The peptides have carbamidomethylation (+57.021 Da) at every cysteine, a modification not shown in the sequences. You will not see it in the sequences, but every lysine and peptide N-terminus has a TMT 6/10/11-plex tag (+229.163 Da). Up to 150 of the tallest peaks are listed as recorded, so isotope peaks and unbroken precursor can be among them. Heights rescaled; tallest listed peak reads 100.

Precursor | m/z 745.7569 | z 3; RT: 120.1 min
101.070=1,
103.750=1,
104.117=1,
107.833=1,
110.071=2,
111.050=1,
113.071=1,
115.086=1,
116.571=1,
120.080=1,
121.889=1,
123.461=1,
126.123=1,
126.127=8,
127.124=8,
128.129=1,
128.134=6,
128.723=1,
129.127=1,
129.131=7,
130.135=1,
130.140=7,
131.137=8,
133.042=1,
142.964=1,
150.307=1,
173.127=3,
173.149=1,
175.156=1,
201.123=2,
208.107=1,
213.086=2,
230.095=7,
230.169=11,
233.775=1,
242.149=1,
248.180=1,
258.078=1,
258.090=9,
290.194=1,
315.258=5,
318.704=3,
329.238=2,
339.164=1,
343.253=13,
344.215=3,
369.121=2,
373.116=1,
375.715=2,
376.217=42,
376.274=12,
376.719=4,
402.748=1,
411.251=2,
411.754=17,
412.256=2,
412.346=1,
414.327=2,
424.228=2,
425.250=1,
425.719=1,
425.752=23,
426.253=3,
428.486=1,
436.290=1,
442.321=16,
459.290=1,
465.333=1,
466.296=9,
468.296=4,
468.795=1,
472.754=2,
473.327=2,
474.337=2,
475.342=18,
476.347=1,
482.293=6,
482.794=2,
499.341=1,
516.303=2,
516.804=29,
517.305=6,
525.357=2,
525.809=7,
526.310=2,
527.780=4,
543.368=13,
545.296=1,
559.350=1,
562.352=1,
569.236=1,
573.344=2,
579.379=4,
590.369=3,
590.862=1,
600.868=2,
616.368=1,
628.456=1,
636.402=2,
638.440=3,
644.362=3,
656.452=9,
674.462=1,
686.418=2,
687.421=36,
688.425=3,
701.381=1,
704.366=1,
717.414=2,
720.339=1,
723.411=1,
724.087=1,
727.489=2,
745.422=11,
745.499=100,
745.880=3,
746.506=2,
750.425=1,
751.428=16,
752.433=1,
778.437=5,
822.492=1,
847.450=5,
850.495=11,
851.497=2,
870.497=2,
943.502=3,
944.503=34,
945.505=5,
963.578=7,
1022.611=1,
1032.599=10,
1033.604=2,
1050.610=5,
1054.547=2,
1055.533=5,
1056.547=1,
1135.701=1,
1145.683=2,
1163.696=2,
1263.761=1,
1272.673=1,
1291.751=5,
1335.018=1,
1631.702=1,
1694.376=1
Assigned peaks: y1 at 376.274, y2 at 475.342, y3 at 590.369, y4 at 687.421, y4^2 at 344.215, y5 at 847.450, y5^2 at 424.228, y6 at 944.503, y6^2 at 472.754, y9 at 1272.673, b1 at 329.238, b2 at 466.296, b3 at 579.379, b3^2 at 290.194, b4 at 636.402, b4^2 at 318.704, b5 at 751.428, b5^2 at 376.217, b6 at 850.495, b6^2 at 425.752, b7 at 963.578, b7^2 at 482.293, b8 at 1050.610, b8^2 at 525.809, b9 at 1163.696, b10 at 1291.751, y3-17 at 573.344, y7-18 at 1054.547, y7-17 at 1055.533, y7-18^2 at 527.780, b8-18 at 1032.599, b8-18^2 at 516.804, b9-18 at 1145.683, a8 at 1022.611, a9 at 1135.701, a10 at 1263.761, IS-28 internal at 173.127, IS internal at 201.123, PD internal at 213.086, PC-28 internal at 230.095, IQ internal at 242.149, PC internal at 258.090, CPD internal at 373.116, PCPDV internal at 569.236, Imm-Q at 101.070, Imm-H at 110.071, Imm-C(cam) at 133.042, intact tag at 230.169, reporter ion at 126.123, reporter ion at 126.127, reporter ion at 127.124, reporter ion at 128.129, reporter ion at 128.134, reporter ion at 129.127, reporter ion at 129.131, reporter ion at 130.135, reporter ion at 130.140, reporter ion at 131.137, b5^2 isotope at 376.719, b6^2 isotope at 426.253, y2 isotope at 476.347, b7^2 isotope at 482.794, b8-18^2 isotope at 517.305, b8^2 isotope at 526.310, y4 isotope at 688.425, b5 isotope at 752.433, b6 isotope at 851.497, y6 isotope at 945.505, b8-18 isotope at 1033.604
Top hit: VHLGDVISIQPCPDVK
Estimated probability: 99%
Modifications: only the fixed ones
Formula: C94[13C]8H169N23[15N]2O28S
Calculated mass: 2234.2499 Da
Protein's organism: Felis catus
Stretches of unproven order: none

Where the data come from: The specimen is from Felis catus. Recorded for this sample: material: kidney cortex. Protease used: trypsin. The instrument was Orbitrap Fusion Lumos.